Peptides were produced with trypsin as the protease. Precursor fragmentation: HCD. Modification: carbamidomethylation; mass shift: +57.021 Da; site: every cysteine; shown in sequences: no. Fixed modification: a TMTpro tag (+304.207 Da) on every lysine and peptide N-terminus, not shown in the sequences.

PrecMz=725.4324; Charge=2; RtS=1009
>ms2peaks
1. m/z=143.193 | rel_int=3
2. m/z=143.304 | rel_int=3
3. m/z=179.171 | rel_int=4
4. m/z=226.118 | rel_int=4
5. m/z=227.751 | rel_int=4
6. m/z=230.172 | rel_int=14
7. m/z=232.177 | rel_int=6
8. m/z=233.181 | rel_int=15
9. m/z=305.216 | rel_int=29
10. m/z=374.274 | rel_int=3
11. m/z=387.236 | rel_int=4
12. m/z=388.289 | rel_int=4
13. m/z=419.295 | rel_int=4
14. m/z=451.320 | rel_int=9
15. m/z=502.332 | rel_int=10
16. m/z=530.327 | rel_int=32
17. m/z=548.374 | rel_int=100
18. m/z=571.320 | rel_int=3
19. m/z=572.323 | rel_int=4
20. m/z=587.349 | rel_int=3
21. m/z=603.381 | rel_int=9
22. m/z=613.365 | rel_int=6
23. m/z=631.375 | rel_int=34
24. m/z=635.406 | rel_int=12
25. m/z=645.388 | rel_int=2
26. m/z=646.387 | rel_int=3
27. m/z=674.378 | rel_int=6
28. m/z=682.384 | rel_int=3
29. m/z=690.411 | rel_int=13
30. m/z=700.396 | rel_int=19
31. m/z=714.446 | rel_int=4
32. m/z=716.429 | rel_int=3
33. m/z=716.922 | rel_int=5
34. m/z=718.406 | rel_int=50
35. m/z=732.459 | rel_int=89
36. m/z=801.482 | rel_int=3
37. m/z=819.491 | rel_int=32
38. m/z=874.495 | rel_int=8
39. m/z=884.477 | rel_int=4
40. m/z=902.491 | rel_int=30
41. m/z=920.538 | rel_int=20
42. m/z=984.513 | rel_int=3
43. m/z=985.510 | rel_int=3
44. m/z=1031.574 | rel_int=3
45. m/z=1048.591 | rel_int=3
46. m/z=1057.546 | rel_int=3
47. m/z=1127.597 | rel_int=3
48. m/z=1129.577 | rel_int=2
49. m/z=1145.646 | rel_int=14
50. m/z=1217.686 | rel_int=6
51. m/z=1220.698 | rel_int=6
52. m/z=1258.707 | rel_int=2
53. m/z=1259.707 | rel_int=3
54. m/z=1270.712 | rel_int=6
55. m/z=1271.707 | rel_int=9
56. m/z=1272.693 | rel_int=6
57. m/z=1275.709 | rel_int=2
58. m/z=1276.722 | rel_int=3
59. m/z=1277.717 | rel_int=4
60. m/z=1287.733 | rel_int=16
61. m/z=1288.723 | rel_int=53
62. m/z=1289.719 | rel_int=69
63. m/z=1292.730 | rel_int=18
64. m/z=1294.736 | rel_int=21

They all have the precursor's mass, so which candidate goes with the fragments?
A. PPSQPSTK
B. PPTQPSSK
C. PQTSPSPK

C, which is PQTSPSPK.

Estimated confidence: 0.99
Annotation: y2 (548.37), y4 (732.46), b4 (718.41), b3 (631.38), b2 (530.33), y5 (819.49), b6 (902.49), tag ion (305.22), y6 (920.54), b4-H2O (700.40), a4 (690.41), y3 (635.41), a2 (502.33), a3 (603.38), y1 (451.32), a6 (874.50), b3-H2O (613.37), precursor-NH3++ (716.92), b6-H2O (884.48), y4-H2O (714.45), precursor-H2O++ (716.43), a1 (374.27), y7 (1048.59), y7-NH3 (1031.57), y5-H2O (801.48)